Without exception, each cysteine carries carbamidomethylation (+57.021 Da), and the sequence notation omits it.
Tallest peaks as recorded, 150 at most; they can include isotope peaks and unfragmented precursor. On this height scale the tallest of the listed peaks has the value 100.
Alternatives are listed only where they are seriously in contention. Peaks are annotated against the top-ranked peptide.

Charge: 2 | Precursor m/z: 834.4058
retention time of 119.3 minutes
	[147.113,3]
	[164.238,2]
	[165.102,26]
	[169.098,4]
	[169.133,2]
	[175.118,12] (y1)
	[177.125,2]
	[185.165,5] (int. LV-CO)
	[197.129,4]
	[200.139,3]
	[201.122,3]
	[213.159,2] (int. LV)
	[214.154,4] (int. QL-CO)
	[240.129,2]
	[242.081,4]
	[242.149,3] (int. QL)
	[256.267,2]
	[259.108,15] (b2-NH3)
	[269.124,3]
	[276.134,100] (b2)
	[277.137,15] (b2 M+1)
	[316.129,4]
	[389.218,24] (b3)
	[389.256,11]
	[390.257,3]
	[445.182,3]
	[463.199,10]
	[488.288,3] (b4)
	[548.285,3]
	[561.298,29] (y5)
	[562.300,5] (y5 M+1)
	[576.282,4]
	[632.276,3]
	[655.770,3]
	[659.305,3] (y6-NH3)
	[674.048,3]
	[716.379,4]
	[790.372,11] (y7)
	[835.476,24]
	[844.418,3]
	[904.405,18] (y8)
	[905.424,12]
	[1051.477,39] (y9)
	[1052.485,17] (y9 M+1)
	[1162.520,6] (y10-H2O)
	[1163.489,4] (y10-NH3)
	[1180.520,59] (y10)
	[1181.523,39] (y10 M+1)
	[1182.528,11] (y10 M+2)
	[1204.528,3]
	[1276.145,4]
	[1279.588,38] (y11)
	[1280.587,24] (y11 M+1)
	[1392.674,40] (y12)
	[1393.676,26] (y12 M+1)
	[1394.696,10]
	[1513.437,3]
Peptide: FQLVEFNNDGDTLR (almost certain)
Error: +1.2 ppm
Matched intensity: 76%
Cleavages seen: 8 of 13
Protein match: Nuclease PIN (B9G79_16775, A0A1Z3NC98)
Protein's organism: Bdellovibrio bacteriovorus
Observed mass: 1666.797 Da
Residues the ladder does not order: F1-Q2, N8-D9, G10-L13

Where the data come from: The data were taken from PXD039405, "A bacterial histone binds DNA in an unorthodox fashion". Sample conditions: organism: Bdellovibrio bacteriovorus; material: cells; extract: whole cell extract; method: Q Exactive, HCD, 120 min gradient. Proteins were proteolysed with trypsin. Acquired with HCD fragmentation.